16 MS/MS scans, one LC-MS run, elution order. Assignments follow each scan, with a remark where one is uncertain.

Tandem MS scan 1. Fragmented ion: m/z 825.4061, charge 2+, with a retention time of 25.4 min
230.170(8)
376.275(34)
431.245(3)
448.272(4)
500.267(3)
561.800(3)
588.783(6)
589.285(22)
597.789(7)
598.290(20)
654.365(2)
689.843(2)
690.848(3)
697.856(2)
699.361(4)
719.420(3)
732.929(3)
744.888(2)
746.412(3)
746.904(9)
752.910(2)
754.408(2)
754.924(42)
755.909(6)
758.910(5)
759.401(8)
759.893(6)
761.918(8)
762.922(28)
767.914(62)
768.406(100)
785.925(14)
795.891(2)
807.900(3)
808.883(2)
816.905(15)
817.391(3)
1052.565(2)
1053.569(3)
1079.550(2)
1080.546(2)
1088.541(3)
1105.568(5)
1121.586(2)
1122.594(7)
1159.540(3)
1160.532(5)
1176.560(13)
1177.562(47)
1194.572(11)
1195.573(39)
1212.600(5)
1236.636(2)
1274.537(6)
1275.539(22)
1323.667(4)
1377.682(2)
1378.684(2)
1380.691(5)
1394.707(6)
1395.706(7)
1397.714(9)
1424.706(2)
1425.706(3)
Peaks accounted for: 376.275 -> y1, 654.365 -> y3, 1052.565 -> y6, 431.245 -> b2, 1274.537 -> b8, 1121.586 -> y7-H3PO4, 500.267 -> b3-H3PO4, 1176.560 -> b8-H3PO4, 588.783 -> b8-H3PO4^2, 230.170 -> whole tag
Peptide: [TMT6plex]-SNS[Phospho]QNRYDK[TMT6plex]
Est. probability: 80%
Not ruled out: [TMT6plex]-S[Phospho]NSQNRYDK[TMT6plex], 5%
Same sequence; the site is what is uncertain.

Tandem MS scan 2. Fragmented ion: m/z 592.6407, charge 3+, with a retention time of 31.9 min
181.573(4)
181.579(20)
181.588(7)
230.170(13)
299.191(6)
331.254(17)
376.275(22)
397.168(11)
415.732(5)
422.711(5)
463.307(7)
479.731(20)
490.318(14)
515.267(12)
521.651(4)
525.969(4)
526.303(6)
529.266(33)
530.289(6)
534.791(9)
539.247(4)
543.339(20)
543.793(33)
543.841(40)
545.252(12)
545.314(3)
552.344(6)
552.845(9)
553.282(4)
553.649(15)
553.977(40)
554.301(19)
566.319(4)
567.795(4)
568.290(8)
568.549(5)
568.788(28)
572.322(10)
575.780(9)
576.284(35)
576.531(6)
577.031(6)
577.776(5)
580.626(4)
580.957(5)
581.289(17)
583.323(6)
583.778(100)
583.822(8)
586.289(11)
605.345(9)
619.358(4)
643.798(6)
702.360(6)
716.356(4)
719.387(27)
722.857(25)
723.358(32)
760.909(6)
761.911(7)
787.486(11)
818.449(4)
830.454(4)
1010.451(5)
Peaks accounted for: 376.275 -> y1, 490.318 -> y2, 605.345 -> y3, 719.387 -> y4, 818.449 -> y5, 530.289 -> b2, 716.356 -> b4, 422.711 -> b5^2, 479.731 -> b6^2, 529.266 -> b7^2, 586.289 -> b8^2, 643.798 -> b9^2, 702.360 -> y4-NH3, 577.776 -> b8-NH3^2, 230.170 -> whole tag
Peptide: [TMT6plex]-YHGEQNVNDNK[TMT6plex]
Est. probability: 99%

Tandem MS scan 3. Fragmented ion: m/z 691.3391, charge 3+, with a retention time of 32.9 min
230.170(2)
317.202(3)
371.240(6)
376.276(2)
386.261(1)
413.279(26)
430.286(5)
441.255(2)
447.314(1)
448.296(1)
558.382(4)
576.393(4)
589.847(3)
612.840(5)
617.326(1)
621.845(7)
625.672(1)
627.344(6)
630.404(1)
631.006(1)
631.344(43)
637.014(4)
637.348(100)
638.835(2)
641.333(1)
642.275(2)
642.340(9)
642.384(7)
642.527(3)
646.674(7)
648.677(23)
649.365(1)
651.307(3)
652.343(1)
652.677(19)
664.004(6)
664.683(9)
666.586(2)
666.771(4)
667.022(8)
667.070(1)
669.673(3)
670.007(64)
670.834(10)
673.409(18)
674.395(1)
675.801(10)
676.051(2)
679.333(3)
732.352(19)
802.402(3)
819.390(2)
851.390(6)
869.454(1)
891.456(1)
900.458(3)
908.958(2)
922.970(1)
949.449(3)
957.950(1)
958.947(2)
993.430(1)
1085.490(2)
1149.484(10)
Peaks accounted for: 371.240 -> y3, 413.279 -> y5^2, 670.834 -> y9^2, 317.202 -> b1, 617.326 -> b3, 732.352 -> b4, 993.430 -> b6, 851.390 -> b10^2, 949.449 -> b12^2, 621.845 -> y9-H3PO4^2, 638.835 -> y9-CH4SO^2, 1149.484 -> b8-H3PO4, 802.402 -> b10-H3PO4^2, 900.458 -> b12-H3PO4^2, 670.007 -> p-CH4SO^3, 230.170 -> whole tag
Peptide: [TMT6plex]-SHYDM[Oxidation]NSS[Phospho]PK[TMT6plex]PVR
Est. probability: 90%
Not ruled out: [TMT6plex]-SHYDM[Oxidation]NS[Phospho]SPK[TMT6plex]PVR, 10%
Same sequence; the site is what is uncertain.

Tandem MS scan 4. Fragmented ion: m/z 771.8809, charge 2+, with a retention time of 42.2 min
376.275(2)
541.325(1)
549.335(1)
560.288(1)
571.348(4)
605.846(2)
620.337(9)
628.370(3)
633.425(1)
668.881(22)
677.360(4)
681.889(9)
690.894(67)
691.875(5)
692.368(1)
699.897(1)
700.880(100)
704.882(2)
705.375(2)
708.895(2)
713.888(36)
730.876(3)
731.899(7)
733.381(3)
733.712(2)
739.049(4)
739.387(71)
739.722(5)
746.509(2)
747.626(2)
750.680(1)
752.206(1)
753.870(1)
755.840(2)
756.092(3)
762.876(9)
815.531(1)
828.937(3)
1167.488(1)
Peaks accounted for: 376.275 -> y1, 633.425 -> y3, 746.509 -> y4, 620.337 -> y8^2, 677.360 -> y9^2, 1167.488 -> b9, 815.531 -> y5-H3PO4, 571.348 -> y8-H3PO4^2, 628.370 -> y9-H3PO4^2, 762.876 -> p-H2O^2
Peptide: [Acetyl]-M[Oxidation]NPQTS[Phospho]LTRK[TMT6plex]
Est. probability: 75%
Not ruled out: [Acetyl]-M[Oxidation]NPQT[Phospho]SLTRK[TMT6plex], 15%
Same sequence; the site is what is uncertain.

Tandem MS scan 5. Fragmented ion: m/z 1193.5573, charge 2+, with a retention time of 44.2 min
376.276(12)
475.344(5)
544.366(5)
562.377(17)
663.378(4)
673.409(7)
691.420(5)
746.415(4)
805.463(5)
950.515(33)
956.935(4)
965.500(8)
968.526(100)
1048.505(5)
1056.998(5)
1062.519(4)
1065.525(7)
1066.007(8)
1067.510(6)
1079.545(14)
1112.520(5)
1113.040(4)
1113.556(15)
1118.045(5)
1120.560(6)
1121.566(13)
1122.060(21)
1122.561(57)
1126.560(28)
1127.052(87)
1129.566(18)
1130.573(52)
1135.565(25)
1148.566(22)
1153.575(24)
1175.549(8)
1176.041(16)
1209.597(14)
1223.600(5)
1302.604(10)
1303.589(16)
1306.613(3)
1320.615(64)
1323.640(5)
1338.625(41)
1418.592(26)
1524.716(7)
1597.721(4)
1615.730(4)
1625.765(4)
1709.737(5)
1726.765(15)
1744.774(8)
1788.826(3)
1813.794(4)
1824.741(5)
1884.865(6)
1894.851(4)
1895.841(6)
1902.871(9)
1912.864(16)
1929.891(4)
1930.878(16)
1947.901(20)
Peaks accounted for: 376.276 -> y1, 475.344 -> y2, 562.377 -> y3, 691.420 -> y4, 805.463 -> y5, 968.526 -> y6, 663.378 -> b3, 965.500 -> b6, 1079.545 -> b7, 1418.592 -> b10, 1824.741 -> b13, 544.366 -> y3-H2O, 673.409 -> y4-H2O, 950.515 -> y6-H2O, 1122.561 -> y8-H2O, 1209.597 -> y9-H3PO4, 1323.640 -> y10-H3PO4, 1524.716 -> y12-H3PO4, 1625.765 -> y13-H3PO4, 1788.826 -> y14-H3PO4, 1902.871 -> y15-H3PO4, 746.415 -> b4-H2O, 1062.519 -> b7-NH3, 1148.566 -> b8-H3PO4, 1320.615 -> b10-H3PO4, 1597.721 -> b12-H3PO4, 1726.765 -> b13-H3PO4, 1813.794 -> b14-H3PO4, 1912.864 -> b15-H3PO4, 956.935 -> b15-H3PO4^2
Peptide: [TMT6plex]-RNYTSNNS[Phospho]GDYNESVK[TMT6plex]
Est. probability: 90%
Not ruled out: [TMT6plex]-RNYTSNNSGDYNES[Phospho]VK[TMT6plex], 10%
Same sequence; the site is what is uncertain.

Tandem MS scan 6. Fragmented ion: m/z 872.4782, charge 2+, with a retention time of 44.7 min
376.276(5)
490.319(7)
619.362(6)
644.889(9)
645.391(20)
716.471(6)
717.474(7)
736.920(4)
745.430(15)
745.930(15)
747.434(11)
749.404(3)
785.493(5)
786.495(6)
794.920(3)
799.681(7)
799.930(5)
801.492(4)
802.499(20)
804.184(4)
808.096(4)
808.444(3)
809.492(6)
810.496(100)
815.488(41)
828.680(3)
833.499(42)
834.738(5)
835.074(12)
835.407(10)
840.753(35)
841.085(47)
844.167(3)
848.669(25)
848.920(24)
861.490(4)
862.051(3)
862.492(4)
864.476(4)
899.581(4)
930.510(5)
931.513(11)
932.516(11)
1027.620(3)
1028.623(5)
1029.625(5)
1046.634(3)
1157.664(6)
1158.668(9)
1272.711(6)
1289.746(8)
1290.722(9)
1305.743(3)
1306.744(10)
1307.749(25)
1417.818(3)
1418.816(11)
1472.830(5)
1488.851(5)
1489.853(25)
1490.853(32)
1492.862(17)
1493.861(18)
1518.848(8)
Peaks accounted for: 376.276 -> y1, 490.319 -> y2, 619.362 -> y3, 861.490 -> y5, 716.471 -> b2, 930.510 -> y6-H3PO4, 785.493 -> b3-H3PO4, 1027.620 -> b5-H3PO4, 862.492 -> y5 isotope
Peptide: [TMT6plex]-EK[TMT6plex]S[Phospho]IEENK[TMT6plex]
Est. probability: 90%

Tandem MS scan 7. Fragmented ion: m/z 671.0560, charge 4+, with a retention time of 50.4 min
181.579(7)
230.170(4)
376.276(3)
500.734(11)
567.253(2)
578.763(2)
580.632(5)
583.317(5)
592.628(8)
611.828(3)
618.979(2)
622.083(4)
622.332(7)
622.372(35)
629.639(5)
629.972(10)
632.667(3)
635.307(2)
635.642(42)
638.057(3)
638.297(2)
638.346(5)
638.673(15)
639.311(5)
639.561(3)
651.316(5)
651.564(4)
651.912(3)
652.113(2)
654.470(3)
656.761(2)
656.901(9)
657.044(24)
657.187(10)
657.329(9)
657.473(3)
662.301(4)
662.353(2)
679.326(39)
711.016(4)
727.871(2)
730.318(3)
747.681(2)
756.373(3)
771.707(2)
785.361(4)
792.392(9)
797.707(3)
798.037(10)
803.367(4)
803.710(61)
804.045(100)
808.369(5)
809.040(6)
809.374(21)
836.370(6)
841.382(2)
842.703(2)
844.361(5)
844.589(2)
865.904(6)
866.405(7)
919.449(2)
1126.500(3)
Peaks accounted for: 567.253 -> y4, 730.318 -> y5, 844.361 -> y6, 500.734 -> y7^2, 679.326 -> b4, 808.369 -> b5, 583.317 -> b6^2, 611.828 -> b7^2, 841.382 -> b10^2, 836.370 -> b16^3, 662.301 -> b4-NH3, 727.871 -> b9-H3PO4^2, 792.392 -> b10-H3PO4^2, 230.170 -> whole tag
Peptide: [TMT6plex]-NGYDEK[TMT6plex]GS[Phospho]YERNYNYDR
Est. probability: 95%

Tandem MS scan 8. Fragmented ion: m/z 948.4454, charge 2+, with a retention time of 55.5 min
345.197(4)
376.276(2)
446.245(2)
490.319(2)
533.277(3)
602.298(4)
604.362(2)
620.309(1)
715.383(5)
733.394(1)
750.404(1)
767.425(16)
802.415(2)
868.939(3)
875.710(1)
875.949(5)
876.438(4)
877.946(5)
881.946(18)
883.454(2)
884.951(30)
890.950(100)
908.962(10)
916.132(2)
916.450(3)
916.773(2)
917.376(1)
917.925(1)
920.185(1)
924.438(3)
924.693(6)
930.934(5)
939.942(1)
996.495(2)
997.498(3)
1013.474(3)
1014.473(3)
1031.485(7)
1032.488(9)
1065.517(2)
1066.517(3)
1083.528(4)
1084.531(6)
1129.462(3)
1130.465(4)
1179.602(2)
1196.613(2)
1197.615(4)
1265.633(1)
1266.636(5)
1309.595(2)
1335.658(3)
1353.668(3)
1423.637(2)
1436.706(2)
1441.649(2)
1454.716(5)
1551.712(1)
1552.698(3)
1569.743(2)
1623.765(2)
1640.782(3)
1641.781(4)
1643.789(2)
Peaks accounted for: 376.276 -> y1, 490.319 -> y2, 604.362 -> y3, 767.425 -> y4, 996.495 -> y6, 1083.528 -> y7, 1196.613 -> y8, 345.197 -> b1, 446.245 -> b2, 533.277 -> b3, 1129.462 -> b8, 750.404 -> y4-NH3, 1065.517 -> y7-H2O, 1265.633 -> y9-H3PO4, 602.298 -> b4-H3PO4, 715.383 -> b5-H3PO4, 802.415 -> b6-H3PO4, 916.450 -> b7-H3PO4, 1031.485 -> b8-H3PO4, 997.498 -> y6 isotope, 1032.488 -> b8-H3PO4 isotope, 1130.465 -> b8 isotope
Peptide: [TMT6plex]-DTSS[Phospho]ISNDYNNK[TMT6plex]
Est. probability: 60%
Not ruled out: [TMT6plex]-DTSSIS[Phospho]NDYNNK[TMT6plex], 35%
Same sequence; the site is what is uncertain.

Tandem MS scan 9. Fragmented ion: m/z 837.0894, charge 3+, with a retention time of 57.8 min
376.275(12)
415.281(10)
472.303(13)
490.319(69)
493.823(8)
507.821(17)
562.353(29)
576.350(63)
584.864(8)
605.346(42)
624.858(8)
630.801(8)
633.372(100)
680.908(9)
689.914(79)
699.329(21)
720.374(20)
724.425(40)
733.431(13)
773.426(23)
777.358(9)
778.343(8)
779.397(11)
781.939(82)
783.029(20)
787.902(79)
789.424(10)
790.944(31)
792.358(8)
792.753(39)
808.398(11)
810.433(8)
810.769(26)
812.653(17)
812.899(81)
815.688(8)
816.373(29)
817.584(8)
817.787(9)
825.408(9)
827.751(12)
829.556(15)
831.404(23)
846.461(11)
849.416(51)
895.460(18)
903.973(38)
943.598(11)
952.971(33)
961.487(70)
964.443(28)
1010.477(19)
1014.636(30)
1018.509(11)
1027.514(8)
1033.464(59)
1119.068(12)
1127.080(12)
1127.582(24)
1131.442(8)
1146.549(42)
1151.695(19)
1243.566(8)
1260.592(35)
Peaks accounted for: 376.275 -> y1, 490.319 -> y2, 605.346 -> y3, 720.374 -> y4, 849.416 -> y5, 964.443 -> y6, 1131.442 -> y7, 829.556 -> b3, 415.281 -> b3^2, 943.598 -> b4, 472.303 -> b4^2, 1014.636 -> b5, 507.821 -> b5^2, 1151.695 -> b6, 576.350 -> b6^2, 633.372 -> b7^2, 689.914 -> b8^2, 1010.477 -> b13^2, 1033.464 -> y7-H3PO4, 1146.549 -> y8-H3PO4, 1260.592 -> y9-H3PO4, 630.801 -> y9-H3PO4^2, 699.329 -> y10-H3PO4^2, 624.858 -> b7-NH3^2, 680.908 -> b8-H2O^2, 724.425 -> b9-H3PO4^2, 781.939 -> b10-H3PO4^2, 846.461 -> b11-H3PO4^2, 903.973 -> b12-H3PO4^2, 961.487 -> b13-H3PO4^2, 1018.509 -> b14-H3PO4^2
Peptide: [TMT6plex]-K[TMT6plex]IENAHNLS[Phospho]DEDDNK[TMT6plex]
Est. probability: 99%

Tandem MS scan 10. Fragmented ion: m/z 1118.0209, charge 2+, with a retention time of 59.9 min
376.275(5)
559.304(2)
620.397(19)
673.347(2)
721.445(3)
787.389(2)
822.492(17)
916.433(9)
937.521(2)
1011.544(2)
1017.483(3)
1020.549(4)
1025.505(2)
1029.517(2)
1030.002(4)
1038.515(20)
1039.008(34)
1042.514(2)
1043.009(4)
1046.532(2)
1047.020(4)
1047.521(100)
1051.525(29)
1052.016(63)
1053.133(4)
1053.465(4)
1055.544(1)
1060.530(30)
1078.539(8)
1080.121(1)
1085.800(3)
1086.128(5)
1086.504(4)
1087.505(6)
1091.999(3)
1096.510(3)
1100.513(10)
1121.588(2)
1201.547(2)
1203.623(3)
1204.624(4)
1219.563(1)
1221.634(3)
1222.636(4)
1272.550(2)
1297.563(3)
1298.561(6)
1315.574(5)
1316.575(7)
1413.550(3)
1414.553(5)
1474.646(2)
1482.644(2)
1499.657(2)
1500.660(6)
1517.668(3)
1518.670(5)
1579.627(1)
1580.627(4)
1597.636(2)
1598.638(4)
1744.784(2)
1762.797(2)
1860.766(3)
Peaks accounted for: 376.275 -> y1, 620.397 -> y3, 721.445 -> y4, 822.492 -> y5, 937.521 -> y6, 559.304 -> b3, 673.347 -> b4, 787.389 -> b5, 916.433 -> b6, 1017.483 -> b7, 1413.550 -> b10, 1221.634 -> y9-H3PO4, 1086.504 -> b8-H3PO4, 1315.574 -> b10-H3PO4, 1517.668 -> b12-H3PO4, 1597.636 -> b12-H2O, 1222.636 -> y9-H3PO4 isotope, 1316.575 -> b10-H3PO4 isotope, 1414.553 -> b10 isotope, 1518.670 -> b12-H3PO4 isotope
Peptide: [TMT6plex]-NTNNNETS[Phospho]NDTTPFK[TMT6plex]
Est. probability: 95%

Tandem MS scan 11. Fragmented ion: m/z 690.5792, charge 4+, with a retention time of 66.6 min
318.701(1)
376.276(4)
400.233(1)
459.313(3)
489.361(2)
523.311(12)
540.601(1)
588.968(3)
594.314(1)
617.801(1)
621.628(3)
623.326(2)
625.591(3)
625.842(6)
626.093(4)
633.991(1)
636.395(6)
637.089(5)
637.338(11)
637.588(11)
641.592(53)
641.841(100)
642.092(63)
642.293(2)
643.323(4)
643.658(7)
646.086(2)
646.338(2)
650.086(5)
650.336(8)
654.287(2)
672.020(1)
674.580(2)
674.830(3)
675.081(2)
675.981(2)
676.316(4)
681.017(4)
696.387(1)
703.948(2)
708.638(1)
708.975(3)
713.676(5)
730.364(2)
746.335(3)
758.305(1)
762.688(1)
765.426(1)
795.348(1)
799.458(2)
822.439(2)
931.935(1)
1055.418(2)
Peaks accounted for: 376.276 -> y1, 523.311 -> y2, 636.395 -> y3, 318.701 -> y3^2, 799.458 -> y4, 400.233 -> y4^2, 822.439 -> y9^2, 594.314 -> y10^3, 654.287 -> b13^3, 708.638 -> b14^3, 746.335 -> b15^3, 795.348 -> b16^3, 931.935 -> b13-H3PO4^2, 459.313 -> a3, 674.580 -> p-CH4SO^4, 674.830 -> p-CH4SO^4 isotope, 675.081 -> p-CH4SO^4 2nd isotope, 708.975 -> b14^3 isotope
Peptide: [TMT6plex]-GSIAS[Phospho]SS[Phospho]HDK[TMT6plex]ENEYIM[Oxidation]K[TMT6plex]
Est. probability: 25%
Not ruled out: [TMT6plex]-GSIAS[Phospho]S[Phospho]SHDK[TMT6plex]ENEYIM[Oxidation]K[TMT6plex], 15%; [TMT6plex]-GSIASS[Phospho]S[Phospho]HDK[TMT6plex]ENEYIM[Oxidation]K[TMT6plex], 15%; [TMT6plex]-GS[Phospho]IASSS[Phospho]HDK[TMT6plex]ENEYIM[Oxidation]K[TMT6plex], 10%
Same sequence; the site is what is uncertain.

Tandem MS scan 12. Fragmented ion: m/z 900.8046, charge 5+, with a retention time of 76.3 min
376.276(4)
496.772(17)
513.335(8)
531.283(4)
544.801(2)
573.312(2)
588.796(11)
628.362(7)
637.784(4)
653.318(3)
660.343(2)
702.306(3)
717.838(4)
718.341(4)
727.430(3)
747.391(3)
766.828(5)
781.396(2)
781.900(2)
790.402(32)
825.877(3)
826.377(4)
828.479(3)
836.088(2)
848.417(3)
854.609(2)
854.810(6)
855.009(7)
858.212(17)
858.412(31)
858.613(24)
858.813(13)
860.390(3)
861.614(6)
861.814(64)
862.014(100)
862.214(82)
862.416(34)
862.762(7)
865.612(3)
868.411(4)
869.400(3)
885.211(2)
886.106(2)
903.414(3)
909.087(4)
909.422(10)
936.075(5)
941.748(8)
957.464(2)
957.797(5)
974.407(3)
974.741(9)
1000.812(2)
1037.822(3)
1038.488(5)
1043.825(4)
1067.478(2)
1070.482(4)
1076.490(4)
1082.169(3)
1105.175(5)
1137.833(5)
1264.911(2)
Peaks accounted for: 376.276 -> y1, 513.335 -> y2, 628.362 -> y3, 727.430 -> y4, 828.479 -> y5, 544.801 -> y7^2, 573.312 -> y8^2, 660.343 -> y10^2, 790.402 -> y12^2, 496.772 -> b6^2, 637.784 -> b8^2, 702.306 -> b9^2, 766.828 -> b10^2, 974.407 -> b20^3, 781.396 -> y12-H2O^2, 531.283 -> b7-H3PO4^2, 588.796 -> b8-H3PO4^2, 653.318 -> b9-H3PO4^2, 717.838 -> b10-H3PO4^2, 825.877 -> b12-H3PO4^2, 869.400 -> b13-H3PO4^2, 718.341 -> b10-H3PO4^2 isotope, 781.900 -> y12-H2O^2 isotope, 826.377 -> b12-H3PO4^2 isotope, 974.741 -> b20^3 isotope
Peptide: [TMT6plex]-RTNIYDS[Phospho]DEESESSEETS[Phospho]K[TMT6plex]DPYSSGPYTVDHK[TMT6plex]
Est. probability: 40%
Not ruled out: [TMT6plex]-RTNIYDS[Phospho]DEESESS[Phospho]EETSK[TMT6plex]DPYSSGPYTVDHK[TMT6plex], 20%; [TMT6plex]-RTNIYDS[Phospho]DEESESSEET[Phospho]SK[TMT6plex]DPYSSGPYTVDHK[TMT6plex], 15%; [TMT6plex]-RTNIYDS[Phospho]DEESES[Phospho]SEETSK[TMT6plex]DPYSSGPYTVDHK[TMT6plex], 10%
Same sequence; the site is what is uncertain.

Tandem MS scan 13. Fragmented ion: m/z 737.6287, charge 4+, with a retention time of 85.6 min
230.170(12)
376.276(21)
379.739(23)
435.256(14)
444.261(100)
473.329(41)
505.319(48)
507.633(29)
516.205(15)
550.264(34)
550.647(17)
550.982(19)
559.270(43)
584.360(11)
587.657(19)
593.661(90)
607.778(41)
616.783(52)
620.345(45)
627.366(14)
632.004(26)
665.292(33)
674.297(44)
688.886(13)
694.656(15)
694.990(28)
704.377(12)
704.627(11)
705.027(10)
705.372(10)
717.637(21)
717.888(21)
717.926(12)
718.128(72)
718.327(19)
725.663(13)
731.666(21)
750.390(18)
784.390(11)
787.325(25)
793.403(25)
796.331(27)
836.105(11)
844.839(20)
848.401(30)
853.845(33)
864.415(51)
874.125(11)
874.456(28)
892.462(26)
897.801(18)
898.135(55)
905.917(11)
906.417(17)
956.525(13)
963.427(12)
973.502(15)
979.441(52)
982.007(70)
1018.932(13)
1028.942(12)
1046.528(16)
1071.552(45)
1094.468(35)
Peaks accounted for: 376.276 -> y1, 473.329 -> y2, 379.739 -> y4^2, 444.261 -> y5^2, 507.633 -> y8^3, 550.647 -> y9^3, 593.661 -> y10^3, 632.004 -> y11^3, 584.360 -> y3-H2O, 435.256 -> y5-H2O^2, 627.366 -> b4-H3PO4, 956.525 -> b7-H3PO4, 1071.552 -> b8-H3PO4, 982.007 -> b13-H3PO4^2, 1046.528 -> b14-H3PO4^2, 230.170 -> whole tag, 550.982 -> y9^3 isotope
Peptide: [TMT6plex]-NTLS[Phospho]SIEDEEK[TMT6plex]FEEREPK[TMT6plex]
Est. probability: 50%
Not ruled out: [TMT6plex]-NT[Phospho]LSSIEDEEK[TMT6plex]FEEREPK[TMT6plex], 30%; [TMT6plex]-NTLSS[Phospho]IEDEEK[TMT6plex]FEEREPK[TMT6plex], 20%
Same sequence; the site is what is uncertain.

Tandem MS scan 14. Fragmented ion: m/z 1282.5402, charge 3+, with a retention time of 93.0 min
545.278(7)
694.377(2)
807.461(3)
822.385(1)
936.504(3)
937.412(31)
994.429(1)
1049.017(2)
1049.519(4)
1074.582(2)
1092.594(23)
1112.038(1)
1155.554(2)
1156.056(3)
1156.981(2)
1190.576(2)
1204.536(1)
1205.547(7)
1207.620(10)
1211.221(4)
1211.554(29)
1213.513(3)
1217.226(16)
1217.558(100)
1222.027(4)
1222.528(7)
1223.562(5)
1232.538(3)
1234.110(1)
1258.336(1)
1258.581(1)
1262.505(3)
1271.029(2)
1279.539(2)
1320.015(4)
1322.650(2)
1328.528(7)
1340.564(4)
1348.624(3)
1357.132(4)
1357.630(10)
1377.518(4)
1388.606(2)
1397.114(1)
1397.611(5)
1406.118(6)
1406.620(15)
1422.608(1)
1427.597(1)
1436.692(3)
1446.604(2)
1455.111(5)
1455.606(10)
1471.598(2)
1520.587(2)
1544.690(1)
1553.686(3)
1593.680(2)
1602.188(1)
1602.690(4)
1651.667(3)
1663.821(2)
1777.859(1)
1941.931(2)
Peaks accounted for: 694.377 -> y4, 807.461 -> y5, 936.504 -> y6, 1092.594 -> y8, 1207.620 -> y9, 1322.650 -> y10, 1436.692 -> y11, 1663.821 -> y13, 1777.859 -> y14, 1049.017 -> y16^2, 1204.536 -> y19^2, 1455.111 -> y23^2, 545.278 -> b3, 822.385 -> b5, 937.412 -> b6, 994.429 -> b7, 1377.518 -> b21^2, 1074.582 -> y8-H2O, 1112.038 -> y18-H3PO4^2, 1155.554 -> y19-H3PO4^2, 1279.539 -> y20-NH3^2, 1406.118 -> y23-H3PO4^2, 1446.604 -> y23-NH3^2, 1602.188 -> y26-H3PO4^2, 1340.564 -> b10-H3PO4, 1427.597 -> b11-H3PO4, 1328.528 -> b21-H3PO4^2, 1049.519 -> y16^2 isotope, 1156.056 -> y19-H3PO4^2 isotope, 1406.620 -> y23-H3PO4^2 isotope, 1455.606 -> y23^2 isotope, 1602.690 -> y26-H3PO4^2 isotope
Peptide: [TMT6plex]-AEDNYDGYNS[Phospho]SGS[Phospho]RYNNINDDGVELC[Carbamidomethyl]GTK[TMT6plex]
Est. probability: 90%

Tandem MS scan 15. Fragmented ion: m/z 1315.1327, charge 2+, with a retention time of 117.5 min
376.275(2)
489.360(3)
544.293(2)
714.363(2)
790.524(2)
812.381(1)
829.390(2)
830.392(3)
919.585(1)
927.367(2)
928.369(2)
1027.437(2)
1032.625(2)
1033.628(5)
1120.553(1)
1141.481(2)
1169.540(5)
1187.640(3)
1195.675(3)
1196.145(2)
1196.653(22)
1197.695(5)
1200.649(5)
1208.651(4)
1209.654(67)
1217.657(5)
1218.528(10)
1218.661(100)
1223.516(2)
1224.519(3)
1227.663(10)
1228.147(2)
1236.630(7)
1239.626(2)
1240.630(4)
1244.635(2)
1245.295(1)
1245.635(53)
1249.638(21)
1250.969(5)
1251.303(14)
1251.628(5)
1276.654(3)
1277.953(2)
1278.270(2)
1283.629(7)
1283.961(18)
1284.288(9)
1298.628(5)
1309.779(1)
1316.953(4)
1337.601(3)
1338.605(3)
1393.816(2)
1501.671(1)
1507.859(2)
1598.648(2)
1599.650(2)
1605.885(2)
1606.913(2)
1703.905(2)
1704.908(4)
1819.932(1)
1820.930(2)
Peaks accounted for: 376.275 -> y1, 489.360 -> y2, 790.524 -> y5, 1032.625 -> y7, 544.293 -> b3, 927.367 -> b6, 714.363 -> b5-H3PO4, 829.390 -> b6-H3PO4, 1223.516 -> b9-H3PO4
Peptide: [TMT6plex]-GEQTS[Phospho]DVNT[Phospho]LYNQSTILK[TMT6plex]
Est. probability: 65%
Not ruled out: [TMT6plex]-GEQT[Phospho]SDVNT[Phospho]LYNQSTILK[TMT6plex], 25%
Same sequence; the site is what is uncertain.

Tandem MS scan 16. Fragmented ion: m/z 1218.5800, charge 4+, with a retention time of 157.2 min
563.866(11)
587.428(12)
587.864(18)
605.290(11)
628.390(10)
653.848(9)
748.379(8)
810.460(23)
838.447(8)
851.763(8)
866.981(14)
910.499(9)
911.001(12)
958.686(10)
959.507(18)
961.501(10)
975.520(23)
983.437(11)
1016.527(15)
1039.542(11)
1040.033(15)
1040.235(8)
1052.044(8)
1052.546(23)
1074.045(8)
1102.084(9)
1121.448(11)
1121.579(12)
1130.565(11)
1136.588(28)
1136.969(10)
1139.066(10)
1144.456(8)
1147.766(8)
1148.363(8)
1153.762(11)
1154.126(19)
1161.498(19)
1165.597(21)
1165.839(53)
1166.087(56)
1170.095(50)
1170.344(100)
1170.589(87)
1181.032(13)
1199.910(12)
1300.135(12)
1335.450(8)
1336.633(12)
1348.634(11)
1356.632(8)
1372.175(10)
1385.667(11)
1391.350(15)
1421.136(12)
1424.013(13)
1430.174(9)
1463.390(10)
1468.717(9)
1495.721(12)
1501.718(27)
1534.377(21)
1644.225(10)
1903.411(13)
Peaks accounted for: 605.290 -> y5, 838.447 -> y12^2, 1016.527 -> y15^2, 1052.044 -> y16^2, 587.428 -> b1, 563.866 -> b6^2, 628.390 -> b7^2, 866.981 -> b11^2, 910.499 -> b12^2, 1039.542 -> b14^2, 1348.634 -> y21-H3PO4^2, 1074.045 -> b15-H3PO4^2, 911.001 -> b12^2 isotope
Peptide: [TMT6plex]-K[TMT6plex]PLSIEESFENSEES[Phospho]EES[Phospho]VADIQQLEEK[TMT6plex]VDESDVR
Est. probability: 85%

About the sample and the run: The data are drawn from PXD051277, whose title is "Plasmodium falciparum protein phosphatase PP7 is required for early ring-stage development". Sample organism: Plasmodium falciparum 3D7. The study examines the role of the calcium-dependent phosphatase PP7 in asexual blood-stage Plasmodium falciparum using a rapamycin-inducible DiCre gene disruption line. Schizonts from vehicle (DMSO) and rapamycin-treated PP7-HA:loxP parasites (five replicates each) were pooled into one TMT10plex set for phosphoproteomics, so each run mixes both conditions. Experimental condition: strain: 3D7 DiCre PP7-HA:loxP; material: schizonts (saponin-lysed parasite pellet); medium: RPMI 1640 with Albumax II in human erythrocytes; extract: SMOAC phosphopeptide enrichment, basic reversed-phase fractionation; tmt channels: vehicle (DMSO) vs rapamycin-induced PP7 disruption, 5 each; fraction: fraction 4. The peptides result from digestion with trypsin. How were the spectra acquired? On Orbitrap Eclipse, using CID.